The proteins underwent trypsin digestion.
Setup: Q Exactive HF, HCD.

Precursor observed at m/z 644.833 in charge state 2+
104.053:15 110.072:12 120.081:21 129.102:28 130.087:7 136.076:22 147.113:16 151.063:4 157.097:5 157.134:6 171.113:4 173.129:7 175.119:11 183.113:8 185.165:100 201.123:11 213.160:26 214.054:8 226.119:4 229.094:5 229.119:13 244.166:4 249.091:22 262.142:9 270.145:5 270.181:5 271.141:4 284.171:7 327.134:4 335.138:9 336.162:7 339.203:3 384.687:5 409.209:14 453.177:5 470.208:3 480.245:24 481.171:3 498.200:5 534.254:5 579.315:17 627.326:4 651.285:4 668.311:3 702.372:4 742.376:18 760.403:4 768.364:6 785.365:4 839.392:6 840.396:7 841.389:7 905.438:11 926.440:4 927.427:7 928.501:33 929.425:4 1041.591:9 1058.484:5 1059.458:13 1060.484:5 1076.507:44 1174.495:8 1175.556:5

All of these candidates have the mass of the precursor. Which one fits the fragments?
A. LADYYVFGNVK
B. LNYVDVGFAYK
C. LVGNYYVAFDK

Answer: C
Ion types: b and y; matched: 3 for A, 2 for B and 10 for C.

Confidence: 0.99
Marked peaks: 147.113 (y1 +K), 262.142 (y2 +D), 409.209 (y3 +F), 480.245 (y4 +A), 579.315 (y5 +V), 742.376 (y6 +Y), 905.438 (y7 +Y), 1076.507 (y9 +GN), 213.160 (b2 +LV), 270.181 (b3 +G), 129.102 (y1-H2O), 130.087 (y1-NH3), 1058.484 (y9-H2O), 185.165 (a2), 157.097 (VG internal), 171.113 (VA internal), 271.141 (VGN internal), 327.134 (YY internal), 335.138 (GNY internal), 498.200 (GNYY internal), 120.081 (imm. F), 136.076 (imm. Y)